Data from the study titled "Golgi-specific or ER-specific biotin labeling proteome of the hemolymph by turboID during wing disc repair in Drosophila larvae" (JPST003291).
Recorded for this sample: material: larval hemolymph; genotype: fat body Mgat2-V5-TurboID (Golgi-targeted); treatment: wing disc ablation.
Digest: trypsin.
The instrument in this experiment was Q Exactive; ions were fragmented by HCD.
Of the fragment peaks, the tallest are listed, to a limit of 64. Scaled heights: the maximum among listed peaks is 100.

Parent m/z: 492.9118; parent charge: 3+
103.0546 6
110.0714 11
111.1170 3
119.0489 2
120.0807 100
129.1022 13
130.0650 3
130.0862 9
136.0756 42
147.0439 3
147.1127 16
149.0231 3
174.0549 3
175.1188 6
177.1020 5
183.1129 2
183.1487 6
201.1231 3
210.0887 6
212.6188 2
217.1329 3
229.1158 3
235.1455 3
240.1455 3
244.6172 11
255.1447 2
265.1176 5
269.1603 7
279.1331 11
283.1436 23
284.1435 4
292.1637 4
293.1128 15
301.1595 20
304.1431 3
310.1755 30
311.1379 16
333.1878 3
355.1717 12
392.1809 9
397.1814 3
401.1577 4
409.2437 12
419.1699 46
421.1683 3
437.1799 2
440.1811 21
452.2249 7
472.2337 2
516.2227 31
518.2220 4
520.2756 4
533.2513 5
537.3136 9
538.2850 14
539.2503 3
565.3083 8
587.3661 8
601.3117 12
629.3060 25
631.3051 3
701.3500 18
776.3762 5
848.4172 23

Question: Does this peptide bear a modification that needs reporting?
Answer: Yes. Present: oxidation on M1.

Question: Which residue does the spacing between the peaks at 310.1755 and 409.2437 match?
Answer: Spacing 99.0682 -> valine (V), residue mass 99.0684.

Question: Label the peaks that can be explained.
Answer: immonium F = 120.0807 | y_1-H2O = 129.1022 | y_1-NH3 = 130.0862 | immonium Y = 136.0756 | y_1 = 147.1127 | EV-CO internal = 201.1231 | b_3 2+ = 210.0887 | EV internal = 229.1158 | b_2-CH4SO = 240.1455 | YE-CO internal = 265.1176 | FY-CO internal = 283.1436 | y_2-H2O = 292.1637 | YE internal = 293.1128 | b_2 = 304.1431 | y_2 = 310.1755 | FY internal = 311.1379 | b_3-CH4SO = 355.1717 | YEV internal = 392.1809 | b_3-H2O = 401.1577 | y_3 = 409.2437 | b_3 = 419.1699 | FYE internal = 440.1811 | b_4-CH4SO = 452.2249 | b_4 = 516.2227 | y_4-H2O = 520.2756 | y_4 = 538.2850 | FYEV internal = 539.2503 | b_5-CH4SO = 565.3083 | a_5 = 601.3117 | b_5 = 629.3060 | y_5 = 701.3500 | b_6 = 776.3762 | y_6 = 848.4172

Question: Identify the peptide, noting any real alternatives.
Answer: M(ox)RDPIFYEVYK
Probability: 0.99
Also possible: none

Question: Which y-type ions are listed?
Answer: y1, y2, y3, y4, y5 and y6.

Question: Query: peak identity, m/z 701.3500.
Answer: Peak at m/z 701.3500, assigned y_5: the last 5 residues (YEVYK), charge 1+.

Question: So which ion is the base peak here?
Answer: For m/z 120.0807, the assignment is immonium F: the immonium ion of phenylalanine.